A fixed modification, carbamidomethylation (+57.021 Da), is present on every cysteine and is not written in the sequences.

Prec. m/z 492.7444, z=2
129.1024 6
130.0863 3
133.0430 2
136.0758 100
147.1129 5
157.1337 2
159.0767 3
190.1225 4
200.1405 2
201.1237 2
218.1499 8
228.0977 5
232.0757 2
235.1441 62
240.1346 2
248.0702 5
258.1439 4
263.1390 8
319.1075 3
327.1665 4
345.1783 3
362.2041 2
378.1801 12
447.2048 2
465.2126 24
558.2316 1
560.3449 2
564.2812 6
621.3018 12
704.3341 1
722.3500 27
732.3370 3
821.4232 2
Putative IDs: {"YVTGVSCAK": 0.99}
Modifications: only the fixed ones
Theoretical neutral mass: 983.4746 Da
Mass error: -0.4 ppm
Intensity explained: 93%
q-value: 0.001
Neutral mass: 983.474 Da
Specificity: one end was not made by the enzyme
Assigned peaks: 129.1024 (y1-H2O), 130.0863 (y1-NH3), 133.0430 (C(cam) immonium), 136.0758 (Y immonium), 147.1129 (y1), 159.0767 (int. TG), 200.1405 (y2-H2O), 201.1237 (y2-NH3), 218.1499 (y2), 232.0757 (int. CA), 235.1441 (a2), 240.1346 (int. VTG-H2O), 248.0702 (int. SC), 258.1439 (int. VTG), 263.1390 (b2), 319.1075 (int. SCA), 345.1783 (int. TGVS), 378.1801 (y3), 447.2048 (y4-H2O), 465.2126 (y4), 564.2812 (y5), 621.3018 (y6), 704.3341 (y7-H2O), 722.3500 (y7), 821.4232 (y8)

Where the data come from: Organism: Arabidopsis thaliana. In vitro kinase assay with GST-RCD1 and GST-PPKs; SDS-PAGE, in-gel trypsin digestion, TiO2 phosphopeptide enrichment. Protease used: trypsin. Mass spectrometer Q Exactive HF, fragmentation HCD.